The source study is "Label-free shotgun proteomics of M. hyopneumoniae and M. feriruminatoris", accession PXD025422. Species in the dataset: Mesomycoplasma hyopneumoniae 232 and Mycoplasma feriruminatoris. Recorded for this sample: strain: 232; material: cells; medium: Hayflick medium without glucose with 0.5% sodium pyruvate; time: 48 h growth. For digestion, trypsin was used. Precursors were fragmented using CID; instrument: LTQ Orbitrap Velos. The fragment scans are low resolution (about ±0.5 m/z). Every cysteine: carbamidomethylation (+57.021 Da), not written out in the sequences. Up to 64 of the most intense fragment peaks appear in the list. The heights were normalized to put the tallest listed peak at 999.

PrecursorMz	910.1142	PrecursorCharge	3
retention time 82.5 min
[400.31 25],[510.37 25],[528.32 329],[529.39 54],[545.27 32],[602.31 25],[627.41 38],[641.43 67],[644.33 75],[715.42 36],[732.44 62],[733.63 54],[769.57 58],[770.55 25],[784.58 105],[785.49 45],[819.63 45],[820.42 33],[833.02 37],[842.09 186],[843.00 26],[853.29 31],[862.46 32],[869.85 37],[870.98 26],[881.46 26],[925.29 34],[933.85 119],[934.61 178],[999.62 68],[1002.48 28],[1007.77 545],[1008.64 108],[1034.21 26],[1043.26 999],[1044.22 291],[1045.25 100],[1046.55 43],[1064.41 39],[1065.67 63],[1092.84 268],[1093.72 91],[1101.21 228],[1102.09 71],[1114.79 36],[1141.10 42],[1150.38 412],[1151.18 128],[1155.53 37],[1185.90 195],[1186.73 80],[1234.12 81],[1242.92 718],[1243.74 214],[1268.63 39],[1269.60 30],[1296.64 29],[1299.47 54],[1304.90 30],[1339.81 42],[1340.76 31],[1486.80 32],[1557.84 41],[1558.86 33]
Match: MINADVAFAIDTGASHDTEGAIPGVQK - 0.99
Precursor error: +1.2 ppm | Explained intensity: 66% | Cleavages seen: 13 of 26 | Taxon: Mesomycoplasma hyopneumoniae
Assigned peaks: y5 at 528.32, y6 +I at 641.43, y8 +GA at 769.57, y10 +TE at 999.62, y16++ at 784.58, y17++ +D at 842.09, y19++ +AI at 933.85, y20++ +F at 1007.77, y21++ +A at 1043.26, y22++ +V at 1092.84, y23++ +D at 1150.38, y24++ +A at 1185.90, y25++ +N at 1242.92, b5 at 545.27, b6 +V at 644.33, b7 +A at 715.42, b8 +F at 862.46, b10 +AI at 1046.55, b22++ at 1101.21, y5-H2O at 510.37, y9-NH3 at 881.46, b6-NH3 at 627.41, y5 isotope at 529.39, y8 isotope at 770.55